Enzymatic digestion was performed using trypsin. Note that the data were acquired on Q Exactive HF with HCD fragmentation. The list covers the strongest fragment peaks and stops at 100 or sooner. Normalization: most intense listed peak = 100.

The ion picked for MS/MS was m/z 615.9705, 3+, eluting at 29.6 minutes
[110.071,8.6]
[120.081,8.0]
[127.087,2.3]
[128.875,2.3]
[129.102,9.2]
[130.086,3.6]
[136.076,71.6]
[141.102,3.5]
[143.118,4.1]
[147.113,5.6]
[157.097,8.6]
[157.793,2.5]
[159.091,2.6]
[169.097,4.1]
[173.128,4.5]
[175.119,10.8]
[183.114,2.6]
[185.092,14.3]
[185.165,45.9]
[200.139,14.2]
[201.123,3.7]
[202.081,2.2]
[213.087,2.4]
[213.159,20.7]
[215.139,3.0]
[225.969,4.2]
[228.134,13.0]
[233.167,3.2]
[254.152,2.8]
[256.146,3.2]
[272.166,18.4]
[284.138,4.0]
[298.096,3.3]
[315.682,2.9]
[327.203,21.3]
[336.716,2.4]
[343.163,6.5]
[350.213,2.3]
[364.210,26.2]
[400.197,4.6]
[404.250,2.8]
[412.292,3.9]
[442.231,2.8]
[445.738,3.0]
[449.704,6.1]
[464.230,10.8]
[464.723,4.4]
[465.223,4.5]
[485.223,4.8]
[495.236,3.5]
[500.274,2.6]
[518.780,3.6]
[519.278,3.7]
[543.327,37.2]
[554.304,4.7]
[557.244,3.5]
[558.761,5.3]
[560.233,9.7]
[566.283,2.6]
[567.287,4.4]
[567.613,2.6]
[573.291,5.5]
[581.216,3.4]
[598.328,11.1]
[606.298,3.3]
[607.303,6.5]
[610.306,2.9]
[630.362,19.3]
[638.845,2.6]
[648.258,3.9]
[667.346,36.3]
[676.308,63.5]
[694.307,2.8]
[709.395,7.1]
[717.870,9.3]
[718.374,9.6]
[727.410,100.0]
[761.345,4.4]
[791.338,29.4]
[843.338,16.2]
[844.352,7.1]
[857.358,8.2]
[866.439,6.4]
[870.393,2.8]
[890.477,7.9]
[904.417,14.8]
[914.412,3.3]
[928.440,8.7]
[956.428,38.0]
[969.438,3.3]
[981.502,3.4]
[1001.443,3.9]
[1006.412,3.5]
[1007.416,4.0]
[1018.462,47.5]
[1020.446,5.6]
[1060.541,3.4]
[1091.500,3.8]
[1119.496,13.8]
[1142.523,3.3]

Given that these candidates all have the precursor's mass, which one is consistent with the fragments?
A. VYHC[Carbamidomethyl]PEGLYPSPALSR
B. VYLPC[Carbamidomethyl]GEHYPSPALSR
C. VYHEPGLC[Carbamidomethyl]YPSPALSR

It's A: VYHC[Carbamidomethyl]PEGLYPSPALSR. b and y ions matched to peaks: 14 for A, 12 for B and 12 for C.

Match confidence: 99%
Peak annotations: 175.119 is y1, 543.327 is y5, 272.166 is y5++, 630.362 is y6, 315.682 is y6++, 727.410 is y7, 364.210 is y7++, 890.477 is y8, 445.738 is y8++, 400.197 is b3, 560.233 is b4, 843.338 is b7, 956.428 is b8, 1119.496 is b9, 709.395 is y7-H2O, 928.440 is a8, 1091.500 is a9, 610.306 is precursor-NH3+++, 110.071 is imm(H), 136.076 is imm(Y)